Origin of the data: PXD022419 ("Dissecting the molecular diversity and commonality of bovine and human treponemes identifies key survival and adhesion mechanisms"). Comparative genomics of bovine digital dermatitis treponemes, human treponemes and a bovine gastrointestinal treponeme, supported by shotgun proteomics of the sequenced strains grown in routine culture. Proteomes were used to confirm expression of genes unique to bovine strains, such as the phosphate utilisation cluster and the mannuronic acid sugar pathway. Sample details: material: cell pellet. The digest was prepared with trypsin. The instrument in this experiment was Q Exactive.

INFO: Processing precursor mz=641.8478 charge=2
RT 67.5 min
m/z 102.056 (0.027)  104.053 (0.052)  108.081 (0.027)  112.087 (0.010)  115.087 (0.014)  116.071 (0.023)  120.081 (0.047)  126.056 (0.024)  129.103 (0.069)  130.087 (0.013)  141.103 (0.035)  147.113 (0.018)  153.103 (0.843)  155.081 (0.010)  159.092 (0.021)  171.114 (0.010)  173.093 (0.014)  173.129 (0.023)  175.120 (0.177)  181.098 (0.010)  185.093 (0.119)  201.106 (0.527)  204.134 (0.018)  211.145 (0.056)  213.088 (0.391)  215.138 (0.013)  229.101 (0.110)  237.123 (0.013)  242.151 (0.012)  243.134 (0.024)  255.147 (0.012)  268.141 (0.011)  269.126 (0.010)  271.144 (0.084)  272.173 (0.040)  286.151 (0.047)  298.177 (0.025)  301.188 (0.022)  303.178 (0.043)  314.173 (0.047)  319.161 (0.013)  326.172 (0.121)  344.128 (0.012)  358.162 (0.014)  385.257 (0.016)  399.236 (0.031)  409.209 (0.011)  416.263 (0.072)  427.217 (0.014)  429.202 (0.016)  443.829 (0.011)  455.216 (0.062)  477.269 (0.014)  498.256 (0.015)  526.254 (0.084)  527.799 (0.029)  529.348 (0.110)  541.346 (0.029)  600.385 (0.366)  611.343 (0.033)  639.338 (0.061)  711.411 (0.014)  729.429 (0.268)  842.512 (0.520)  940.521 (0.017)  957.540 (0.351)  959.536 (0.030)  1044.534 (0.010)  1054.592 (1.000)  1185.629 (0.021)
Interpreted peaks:
ion	m/z
y1	175.12
y2	303.18
y3	416.26
y4	529.35
y5	600.39
y6	729.43
y7	842.51
y8	957.54
y9	1054.59
y9++	527.80
y10	1185.63
b2	229.10
y2-NH3	286.15
y3-NH3	399.24
y6-H2O	711.41
y8-NH3	940.52
a2	201.11
internal PD-CO	185.09
internal PD	213.09
internal LE-CO	215.14
internal LQ	242.15
internal LE	243.13
internal LEA	314.17
internal PDL	326.17
internal MPD	344.13
internal DLE	358.16
internal DLEA	429.20
internal PDLE	455.22
internal PDLEA	526.25
internal PDLEAL	639.34
imm(E)	102.06
imm(M)	104.05
imm(R-NH3)	112.09
Candidates, best first: {"PMPDLEALLQR": "very strong, 99%"}
Modifications: none
Monoisotopic mass: 1281.6751 Da
Share of listed intensity explained: 74%
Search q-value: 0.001
Protein match: Fructose-bisphosphate aldolase class 1 (fda, A0AA87NQC8)
Protein positions: 119-129
Residues the ladder does not order: none